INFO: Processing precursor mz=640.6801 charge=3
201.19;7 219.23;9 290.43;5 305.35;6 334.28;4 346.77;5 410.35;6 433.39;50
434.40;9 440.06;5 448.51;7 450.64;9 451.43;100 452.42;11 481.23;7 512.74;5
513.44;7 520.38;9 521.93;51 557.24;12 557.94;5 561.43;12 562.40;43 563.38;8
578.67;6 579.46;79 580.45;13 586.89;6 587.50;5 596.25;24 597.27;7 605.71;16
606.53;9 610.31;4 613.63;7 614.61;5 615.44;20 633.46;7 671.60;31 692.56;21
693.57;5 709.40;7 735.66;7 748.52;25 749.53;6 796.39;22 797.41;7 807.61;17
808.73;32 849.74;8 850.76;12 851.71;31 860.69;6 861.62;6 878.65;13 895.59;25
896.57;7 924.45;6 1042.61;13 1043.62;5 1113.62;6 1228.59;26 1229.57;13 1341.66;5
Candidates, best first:
* [iTRAQ8plex]-QSIDFM[Oxidation]ADLQK[iTRAQ8plex], 99%
Calculated mass: 1919.0284 Da; Intensity explained: 67%; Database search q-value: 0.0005; From protein: Bromodomain containing 7 (Brd7, A0A0G2JTM7); Protein positions: 242-252; Precursor neutral mass: 1919.018 Da; Order not shown by the fragments: none
Assignments:
mz,ion
451.43,y1
579.46,y2
521.93,b6++
433.39,b1
562.40,y2-NH3
671.60,b9++
1228.59,b8
895.59,b5
748.52,b4
692.56,y3
807.61,y4
1042.61,b6
1229.57,b8 iso1
878.65,y5
580.45,y2 iso1
561.43,y2-H2O
557.24,b7++
452.42,y1 iso1
520.38,b2
563.38,y2-NH3 iso1
896.57,b5 iso1
448.51,b5++
633.46,b3
1113.62,b7
749.53,b4 iso1
860.69,y5-H2O
586.89,y7++
290.43,y2++
693.57,y3 iso1
346.77,y3++
1341.66,b9
1043.62,b6 iso1

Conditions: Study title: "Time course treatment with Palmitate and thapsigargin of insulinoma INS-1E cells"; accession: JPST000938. Sampled organism(s): Rattus rattus. The sample: material: INS-1E insulinoma cells; strain: INS-1E. Digestion protease: trypsin. Run on LTQ Orbitrap Velos, fragmented with CID. Fragment m/z values are accurate only to about 0.5.